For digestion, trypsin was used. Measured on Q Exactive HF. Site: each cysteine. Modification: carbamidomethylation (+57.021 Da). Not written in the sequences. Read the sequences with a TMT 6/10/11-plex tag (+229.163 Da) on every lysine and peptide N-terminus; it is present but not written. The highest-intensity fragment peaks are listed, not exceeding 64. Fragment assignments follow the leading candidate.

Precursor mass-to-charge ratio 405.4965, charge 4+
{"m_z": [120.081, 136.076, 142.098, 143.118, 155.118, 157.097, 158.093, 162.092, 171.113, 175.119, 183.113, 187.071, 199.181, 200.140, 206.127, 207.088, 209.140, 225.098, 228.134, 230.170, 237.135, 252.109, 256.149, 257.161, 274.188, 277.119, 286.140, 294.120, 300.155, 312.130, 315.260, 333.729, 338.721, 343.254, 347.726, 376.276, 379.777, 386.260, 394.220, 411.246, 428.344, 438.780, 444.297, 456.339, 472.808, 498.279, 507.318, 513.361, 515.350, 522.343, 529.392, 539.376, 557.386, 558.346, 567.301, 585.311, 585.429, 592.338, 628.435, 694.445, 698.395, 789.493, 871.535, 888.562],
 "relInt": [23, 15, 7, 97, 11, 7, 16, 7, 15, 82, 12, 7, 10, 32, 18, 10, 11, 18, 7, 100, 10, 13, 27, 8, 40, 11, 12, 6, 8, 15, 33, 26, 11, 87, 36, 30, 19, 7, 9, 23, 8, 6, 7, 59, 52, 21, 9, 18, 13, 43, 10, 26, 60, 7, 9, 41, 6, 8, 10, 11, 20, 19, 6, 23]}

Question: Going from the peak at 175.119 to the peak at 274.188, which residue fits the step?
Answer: The spacing comes out at 99.069. That corresponds to valine (V), residue mass 99.068.

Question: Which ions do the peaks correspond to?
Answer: y1-NH3 158.093, y1 175.119, int(NL-CO) 200.140, y3++ 206.127, int(SH-H2O) 207.088, int(HV-CO) 209.140, int(SH) 225.098, int(NL) 228.134, intact tag 230.170, int(HV) 237.135, int(HN) 252.109, y2-NH3 257.161, y2 274.188, int(SSH-H2O) 294.120, int(SSH) 312.130, a1 315.260, b4-H2O++ 338.721, b1 343.254, b4++ 347.726, y3-NH3 394.220, y3 411.246, a2 428.344, b2 456.339, y4 498.279, a3 529.392, b3-H2O 539.376, b3 557.386, y5-H2O 567.301, y5 585.311, b4 694.445, y6 698.395

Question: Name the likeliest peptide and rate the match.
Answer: LLTHNLLSSHVR
Est. probability: 0.99
Could also be: n/a